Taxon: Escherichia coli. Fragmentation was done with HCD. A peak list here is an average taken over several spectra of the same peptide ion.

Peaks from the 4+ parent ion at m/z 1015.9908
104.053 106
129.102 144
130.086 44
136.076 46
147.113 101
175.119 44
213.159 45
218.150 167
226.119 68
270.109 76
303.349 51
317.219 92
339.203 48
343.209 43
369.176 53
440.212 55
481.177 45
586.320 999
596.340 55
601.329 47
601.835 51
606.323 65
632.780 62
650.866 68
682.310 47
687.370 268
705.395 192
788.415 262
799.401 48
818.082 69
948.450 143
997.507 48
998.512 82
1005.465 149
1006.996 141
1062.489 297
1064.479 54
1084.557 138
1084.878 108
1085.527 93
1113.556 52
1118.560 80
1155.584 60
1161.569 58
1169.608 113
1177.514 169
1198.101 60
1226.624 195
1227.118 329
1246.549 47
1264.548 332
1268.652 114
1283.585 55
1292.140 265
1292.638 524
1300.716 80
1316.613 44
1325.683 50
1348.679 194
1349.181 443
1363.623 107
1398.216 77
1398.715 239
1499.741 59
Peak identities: 147.11 y1 +K, 218.15 y2 +A, 317.22 y3 +V, 586.32 y6 +PGD, 687.37 y7 +T, 788.42 y8 +T, 948.45 y9 +C[Carbamidomethyl], 1005.47 y10 +G, 1062.49 y11 +G, 1177.51 y12 +D, 1264.55 y13 +S, 632.78 y13^2, 1363.62 y14 +V, 682.31 y14^2, 705.40 b7, 601.33 b12^2, 1300.72 b13 +V, 650.87 b13^2, 129.10 y1-H2O, 130.09 y1-NH3, 1246.55 y13-H2O, 213.16 int(IV), 226.12 int(PQ), 270.11 int(PGD), 339.20 int(PQL), 369.18 int(PGDV), 440.21 int(PGDVA), 596.34 int(PQLSAV), 104.05 Imm-M, 136.08 Imm-Y, 601.84 b12^2 13C
Match: VKTGVGYPQLSAVVEC[Carbamidomethyl]ADAAHGLGGM[Oxidation]IVSDGGC[Carbamidomethyl]TTPGDVAK, 90%
Formula: C171H278N48O60S3
Bonds covered: 15 of 40
Residues the ladder does not order: V1-Y7, P8-A12, V14-I27, P36-D38